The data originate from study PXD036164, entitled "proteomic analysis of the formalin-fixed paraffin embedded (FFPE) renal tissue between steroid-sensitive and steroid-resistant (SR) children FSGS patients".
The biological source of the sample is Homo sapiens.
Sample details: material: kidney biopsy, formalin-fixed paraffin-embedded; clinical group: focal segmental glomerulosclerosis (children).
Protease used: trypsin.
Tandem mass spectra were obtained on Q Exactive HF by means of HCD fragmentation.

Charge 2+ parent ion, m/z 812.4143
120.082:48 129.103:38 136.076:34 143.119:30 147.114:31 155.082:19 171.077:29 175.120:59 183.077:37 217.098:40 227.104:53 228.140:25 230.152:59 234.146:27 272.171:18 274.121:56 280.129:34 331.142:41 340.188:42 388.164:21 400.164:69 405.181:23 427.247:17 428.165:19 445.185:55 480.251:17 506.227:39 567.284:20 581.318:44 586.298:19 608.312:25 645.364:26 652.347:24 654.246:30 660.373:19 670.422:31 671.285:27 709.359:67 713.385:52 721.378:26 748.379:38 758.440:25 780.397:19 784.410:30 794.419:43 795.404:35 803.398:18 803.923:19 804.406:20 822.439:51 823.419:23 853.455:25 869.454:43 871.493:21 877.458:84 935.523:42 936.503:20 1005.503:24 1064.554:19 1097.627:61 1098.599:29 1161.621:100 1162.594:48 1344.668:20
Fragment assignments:
175.120,y1+ +R
272.171,y2+ +P
652.347,y6+
780.397,y7+ +Q
877.458,y8+ +P
1005.503,y9+ +Q
1344.668,y12+ +PEL
721.378,y13++ +P
183.077,b2+ +[+27.9949]-GP
280.129,b3+ +P
506.227,b5+ +PE
155.082,a2+
803.398,p-H2O++
Sequences that fit:
1. [+27.9949]-GPPPELQPQPEGPPR: 0.85
PTMs: formylation on the N-terminus
Molecular formula: C72H110N20O23
Error: +5.4 ppm
Explained intensity: 19%
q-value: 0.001
Source protein: Laminin subunit alpha-5 (LAMA5, O15230)
Organism: Homo sapiens
Order not shown by the fragments: G1-P2, P4-E5, P10-P13